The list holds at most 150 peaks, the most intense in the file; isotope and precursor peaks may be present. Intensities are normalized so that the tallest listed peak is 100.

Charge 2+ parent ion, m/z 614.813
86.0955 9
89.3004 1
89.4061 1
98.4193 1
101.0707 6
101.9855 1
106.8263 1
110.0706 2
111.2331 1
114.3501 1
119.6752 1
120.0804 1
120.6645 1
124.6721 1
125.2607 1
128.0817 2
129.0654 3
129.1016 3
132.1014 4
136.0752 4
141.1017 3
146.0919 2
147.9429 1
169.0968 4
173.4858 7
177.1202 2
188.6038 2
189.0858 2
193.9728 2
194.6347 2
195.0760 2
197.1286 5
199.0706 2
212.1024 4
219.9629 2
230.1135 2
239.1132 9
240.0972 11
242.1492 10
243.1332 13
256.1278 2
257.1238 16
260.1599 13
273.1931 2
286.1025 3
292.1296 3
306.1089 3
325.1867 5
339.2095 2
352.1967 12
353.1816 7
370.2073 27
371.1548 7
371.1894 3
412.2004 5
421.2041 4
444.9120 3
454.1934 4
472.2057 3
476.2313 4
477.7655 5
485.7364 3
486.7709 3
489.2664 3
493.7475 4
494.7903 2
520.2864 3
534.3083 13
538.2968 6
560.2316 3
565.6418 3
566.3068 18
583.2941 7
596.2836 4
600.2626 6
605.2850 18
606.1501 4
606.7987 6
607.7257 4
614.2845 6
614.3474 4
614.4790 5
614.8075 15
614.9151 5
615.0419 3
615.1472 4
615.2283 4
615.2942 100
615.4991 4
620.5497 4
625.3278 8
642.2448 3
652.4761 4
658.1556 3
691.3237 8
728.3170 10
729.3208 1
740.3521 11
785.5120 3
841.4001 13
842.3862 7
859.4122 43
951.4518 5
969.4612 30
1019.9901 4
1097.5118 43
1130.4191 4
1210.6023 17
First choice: QQIPASDTQQL
Conf.: very high
Close rivals: n/a
Monoisotopic mass: 1227.6095 Da | Bonds covered: 8 of 10 | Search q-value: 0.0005 | Taxon: Homo sapiens | Observed mass: 1227.611 Da
Peak annotations: 86.10 immonium L/I; 101.07 a1; 132.10 y1; 141.10 int PA-CO; 169.10 int PA; 212.10 int TQ-H2O; 230.11 int TQ; 239.11 b2-H2O; 240.10 b2-NH3; 242.15 y2-H2O; 243.13 y2-NH3; 256.13 int PAS; 257.12 b2; 260.16 y2; 352.20 b3-H2O; 353.18 b3-NH3; 370.21 b3; 371.15 int PASD; 371.19 y3-NH3; 472.21 int PASDT; 489.27 y4; 520.29 b5-H2O; 538.30 b5; 600.26 int PASDTQ; 614.81 p++; 625.33 b6; 691.32 y6; 740.35 b7; 841.40 b8; 842.39 y8-NH3; 859.41 y8; 951.45 b9-H2O; 969.46 b9; 1097.51 b10

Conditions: Species of origin: Homo sapiens. Protease treatment was omitted before the peptides were measured. Instrument used: Orbitrap Fusion.